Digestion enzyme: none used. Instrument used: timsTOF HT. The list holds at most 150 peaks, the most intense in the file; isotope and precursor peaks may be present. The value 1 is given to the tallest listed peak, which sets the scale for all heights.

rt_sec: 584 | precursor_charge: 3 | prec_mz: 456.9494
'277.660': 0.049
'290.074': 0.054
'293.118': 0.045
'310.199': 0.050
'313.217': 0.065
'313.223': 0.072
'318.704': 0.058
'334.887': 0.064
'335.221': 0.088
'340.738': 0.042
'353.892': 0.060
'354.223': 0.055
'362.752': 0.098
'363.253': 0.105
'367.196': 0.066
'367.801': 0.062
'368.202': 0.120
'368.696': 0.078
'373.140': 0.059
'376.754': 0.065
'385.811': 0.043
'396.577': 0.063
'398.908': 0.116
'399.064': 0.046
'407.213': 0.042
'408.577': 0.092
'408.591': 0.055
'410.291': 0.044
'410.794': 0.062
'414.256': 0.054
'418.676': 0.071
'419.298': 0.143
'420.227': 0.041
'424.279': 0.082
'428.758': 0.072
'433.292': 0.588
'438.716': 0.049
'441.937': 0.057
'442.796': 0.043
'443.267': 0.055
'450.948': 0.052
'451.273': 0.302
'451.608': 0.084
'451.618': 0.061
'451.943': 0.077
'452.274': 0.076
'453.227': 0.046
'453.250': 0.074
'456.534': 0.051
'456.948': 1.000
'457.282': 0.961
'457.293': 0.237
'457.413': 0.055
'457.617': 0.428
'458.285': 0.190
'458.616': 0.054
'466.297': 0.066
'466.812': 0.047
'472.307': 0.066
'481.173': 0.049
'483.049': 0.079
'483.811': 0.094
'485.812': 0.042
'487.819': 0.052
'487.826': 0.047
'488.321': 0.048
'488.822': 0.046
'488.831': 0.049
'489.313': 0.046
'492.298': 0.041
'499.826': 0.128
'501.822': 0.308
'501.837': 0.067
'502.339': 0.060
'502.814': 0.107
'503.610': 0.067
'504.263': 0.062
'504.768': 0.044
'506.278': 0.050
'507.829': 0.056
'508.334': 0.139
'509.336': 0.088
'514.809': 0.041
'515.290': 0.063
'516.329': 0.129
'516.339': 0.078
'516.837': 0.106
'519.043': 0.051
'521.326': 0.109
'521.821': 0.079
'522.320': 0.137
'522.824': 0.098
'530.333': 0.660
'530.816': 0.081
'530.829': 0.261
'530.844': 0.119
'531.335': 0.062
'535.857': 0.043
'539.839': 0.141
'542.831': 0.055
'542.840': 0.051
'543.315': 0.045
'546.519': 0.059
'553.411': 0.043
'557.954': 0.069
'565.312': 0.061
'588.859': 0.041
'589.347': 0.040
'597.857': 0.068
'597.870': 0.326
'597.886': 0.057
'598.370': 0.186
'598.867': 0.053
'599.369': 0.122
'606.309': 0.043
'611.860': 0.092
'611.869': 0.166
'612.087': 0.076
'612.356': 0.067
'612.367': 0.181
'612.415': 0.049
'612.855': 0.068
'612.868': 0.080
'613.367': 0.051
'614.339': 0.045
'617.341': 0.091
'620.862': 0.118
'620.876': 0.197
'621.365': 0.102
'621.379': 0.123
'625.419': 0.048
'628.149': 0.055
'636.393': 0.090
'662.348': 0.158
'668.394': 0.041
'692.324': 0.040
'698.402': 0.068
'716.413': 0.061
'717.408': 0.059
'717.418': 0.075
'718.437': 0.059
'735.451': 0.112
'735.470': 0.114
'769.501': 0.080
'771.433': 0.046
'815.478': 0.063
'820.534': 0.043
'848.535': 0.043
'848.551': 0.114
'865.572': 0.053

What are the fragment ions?
367.196 is y3 +GYK; 504.263 is y4 +H; 617.341 is y5 +L; 716.413 is y6 +V; 815.478 is y7 +V; 542.831 is y9++ +RI; 620.876 is y10++ +R; 414.256 is y10+++; 376.754 is b6++; 865.572 is b7 +L; 433.292 is b7++; 501.822 is b8++ +H; 530.333 is b9++ +G; 611.860 is b10++ +Y; 612.367 is y10-NH3++; 636.393 is b5-NH3; 318.704 is b5-NH3++; 735.470 is b6-NH3; 848.551 is b7-NH3; 424.279 is b7-H2O++; 521.326 is b9-H2O++; 521.821 is b9-NH3++; 450.948 is p-H2O+++; 451.273 is p-NH3+++; 456.948 is p+++; 451.608 is p-NH3+++ M+1; 451.943 is p-NH3+++ M+2; 452.274 is p-NH3+++ M+3; 457.282 is p+++ M+1; 457.617 is p+++ M+2; 530.829 is b9++ M+1; 531.335 is b9++ M+2; 612.356 is b10++ M+1; 612.855 is b10++ M+2; 612.868 is y10-NH3++ M+1; 613.367 is y10-NH3++ M+2; 621.379 is y10++ M+1

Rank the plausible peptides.
* QRRIVVLHGYK (99%)